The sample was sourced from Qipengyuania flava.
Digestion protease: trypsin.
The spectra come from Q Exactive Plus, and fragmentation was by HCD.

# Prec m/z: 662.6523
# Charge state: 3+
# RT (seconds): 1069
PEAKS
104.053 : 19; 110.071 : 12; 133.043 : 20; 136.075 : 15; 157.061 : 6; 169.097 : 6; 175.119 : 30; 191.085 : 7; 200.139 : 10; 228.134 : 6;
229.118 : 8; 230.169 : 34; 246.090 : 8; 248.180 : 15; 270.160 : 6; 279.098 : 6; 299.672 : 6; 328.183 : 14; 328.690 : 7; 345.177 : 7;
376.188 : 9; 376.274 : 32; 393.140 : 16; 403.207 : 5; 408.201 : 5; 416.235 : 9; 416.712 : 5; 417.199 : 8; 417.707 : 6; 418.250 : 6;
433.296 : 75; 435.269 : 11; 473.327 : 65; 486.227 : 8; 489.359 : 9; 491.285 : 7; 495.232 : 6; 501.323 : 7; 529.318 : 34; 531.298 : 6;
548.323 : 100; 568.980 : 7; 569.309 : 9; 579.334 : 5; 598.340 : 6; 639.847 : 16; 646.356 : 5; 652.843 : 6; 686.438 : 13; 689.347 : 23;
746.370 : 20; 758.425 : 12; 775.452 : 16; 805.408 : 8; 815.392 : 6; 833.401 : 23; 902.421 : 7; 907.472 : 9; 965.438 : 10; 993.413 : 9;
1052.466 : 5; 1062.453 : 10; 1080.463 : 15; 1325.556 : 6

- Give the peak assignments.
  y3 at 548.323; y2 at 433.296; b3 at 529.318; tag ion at 230.169; y1 at 376.274; b6 at 833.401; b4 at 689.347; b5 at 746.370; imm. C(cam) at 133.043; imm. M at 104.053; y5 at 775.452; b8 at 1080.463; y5-NH3 at 758.425; b8-H2O at 1062.453; internal-NL-CO at 200.139; b2 at 416.235; a6 at 805.408; internal-MN at 246.090; internal-LN[+0.9840] at 229.118; a3 at 501.323; b6-H2O at 815.392; b10 at 1325.556; y3-NH3 at 531.298; internal-NL at 228.134; a8 at 1052.466

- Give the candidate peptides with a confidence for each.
  [+229.1629]-EGIC[+57.0215]GSC[+57.0215]SMNLN[+0.9840]GK[+229.1629] (almost certain)

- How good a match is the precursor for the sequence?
  The theoretical value, m/z 662.6547, yields a relative error of -3.6 ppm.

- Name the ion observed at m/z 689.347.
  The peak at m/z 689.347 is b4: the first 4 residues (EGIC), charge 1+.

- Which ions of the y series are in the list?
  y1, y2, y3 and y5.